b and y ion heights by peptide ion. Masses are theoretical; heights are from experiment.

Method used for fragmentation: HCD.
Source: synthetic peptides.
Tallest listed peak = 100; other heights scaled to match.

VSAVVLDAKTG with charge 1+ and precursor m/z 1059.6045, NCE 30
258.145   24 b3
357.213   100 b4
376.219   17 y4
456.282   43 b5
491.246   20 y5
604.330   20 y6
684.393   26 b7
703.398   21 y7
883.525   15 b9
984.572   26 b10

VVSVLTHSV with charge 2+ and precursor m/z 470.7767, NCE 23
199.144   40 b2
205.118   1 y2
286.176   5 b3
342.177   5 y3
371.708   2 y7++
385.245   1 b4
412.237   2 b8++
421.243   2 y8++
443.225   8 y4
556.309   15 y5
655.377   7 y6
742.409   100 y7
841.478   7 y8

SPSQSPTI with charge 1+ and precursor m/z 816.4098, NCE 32
185.092   39 b2
233.150   19 y2
272.124   13 b3
330.202   93 y3
400.183   44 b4
417.234   45 y4
487.215   100 b5
545.293   6 y5
584.267   4 b6
685.315   12 b7
729.378   13 y7